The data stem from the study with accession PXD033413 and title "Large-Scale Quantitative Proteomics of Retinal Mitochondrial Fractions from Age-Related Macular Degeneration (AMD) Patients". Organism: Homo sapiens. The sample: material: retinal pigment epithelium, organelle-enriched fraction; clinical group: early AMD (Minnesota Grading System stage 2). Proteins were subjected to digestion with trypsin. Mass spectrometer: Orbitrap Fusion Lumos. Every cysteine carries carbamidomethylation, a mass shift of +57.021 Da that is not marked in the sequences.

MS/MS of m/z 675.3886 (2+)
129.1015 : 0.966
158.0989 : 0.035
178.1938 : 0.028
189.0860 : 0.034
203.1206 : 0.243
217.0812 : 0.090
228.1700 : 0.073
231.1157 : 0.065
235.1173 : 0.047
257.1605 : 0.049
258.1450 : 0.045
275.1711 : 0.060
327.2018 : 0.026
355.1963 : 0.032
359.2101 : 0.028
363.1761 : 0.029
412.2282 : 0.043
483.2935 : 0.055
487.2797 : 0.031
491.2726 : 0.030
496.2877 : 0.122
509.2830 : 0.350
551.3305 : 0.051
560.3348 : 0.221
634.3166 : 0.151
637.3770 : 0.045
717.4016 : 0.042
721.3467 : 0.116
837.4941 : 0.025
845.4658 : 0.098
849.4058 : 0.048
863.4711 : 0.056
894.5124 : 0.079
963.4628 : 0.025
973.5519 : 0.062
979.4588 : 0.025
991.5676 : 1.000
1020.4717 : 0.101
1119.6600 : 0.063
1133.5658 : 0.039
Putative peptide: MVKPGSIKPHQK
Chance of being right: 0.99
Alternatives: none found
Molecular formula: C60H104N18O15S | Theoretical neutral mass: 1348.7649 Da | Error: -1.7 ppm | Taxon: Homo sapiens | Specificity: one end was not made by the enzyme | Residues the ladder does not order: M1-V2, S6-I7, Q11-K12
What each peak is:
129.1015 : 0.966 = y1-18
158.0989 : 0.035 = unknown
178.1938 : 0.028 = unknown
189.0860 : 0.034 = unknown
203.1206 : 0.243 = a2
217.0812 : 0.090 = unknown
228.1700 : 0.073 = int VK
231.1157 : 0.065 = b2
235.1173 : 0.047 = int PH
257.1605 : 0.049 = y2-18
258.1450 : 0.045 = y2-17
275.1711 : 0.060 = y2
327.2018 : 0.026 = unknown
355.1963 : 0.032 = int PGSI
359.2101 : 0.028 = b3
363.1761 : 0.029 = int PHQ
412.2282 : 0.043 = y3
483.2935 : 0.055 = int PGSIK
487.2797 : 0.031 = y9-18(2+)
491.2726 : 0.030 = y4-18
496.2877 : 0.122 = y9(2+)
509.2830 : 0.350 = y4
551.3305 : 0.051 = y10-18(2+)
560.3348 : 0.221 = y10(2+)
634.3166 : 0.151 = unknown
637.3770 : 0.045 = y5
717.4016 : 0.042 = unknown
721.3467 : 0.116 = unknown
837.4941 : 0.025 = y7
845.4658 : 0.098 = unknown
849.4058 : 0.048 = unknown
863.4711 : 0.056 = unknown
894.5124 : 0.079 = y8
963.4628 : 0.025 = unknown
973.5519 : 0.062 = y9-18
979.4588 : 0.025 = unknown
991.5676 : 1.000 = y9
1020.4717 : 0.101 = unknown
1119.6600 : 0.063 = y10
1133.5658 : 0.039 = unknown